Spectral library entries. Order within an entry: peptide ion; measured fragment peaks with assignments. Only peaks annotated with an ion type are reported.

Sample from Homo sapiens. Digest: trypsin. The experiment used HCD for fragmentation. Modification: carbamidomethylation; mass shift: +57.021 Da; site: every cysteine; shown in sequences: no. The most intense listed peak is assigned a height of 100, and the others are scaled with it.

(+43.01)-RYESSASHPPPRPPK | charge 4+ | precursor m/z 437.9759
129.102	15	y1-H2O
130.087	10	y1-NH3
136.076	20	Y immonium
147.113	14	y1
195.113	9	int. PP
197.103	17	int. SH-CO
200.114	52	b1
225.098	30	int. SH
235.119	10	int. HP
254.161	8	int. PR
278.126	10	int. ASH-H2O
296.135	14	int. ASH
335.183	12	a2
341.218	18	y3
346.216	48	y6++
351.215	9	int. PPR
363.177	39	b2
383.168	14	int. SASH
394.742	53	y7++
448.266	18	int. PPPR
463.273	8	y8++
464.225	15	a3
475.192	10	b3-NH3
492.220	43	b3
561.242	15	b4-H2O
579.251	20	b4
594.372	53	y5
648.275	8	b5-H2O
666.282	12	b5
691.424	71	y6
737.323	8	b6
771.452	15	y7-NH3
788.478	100	y7
796.361	11	a7
806.341	10	b7-H2O
824.353	25	b7
Confidence: very high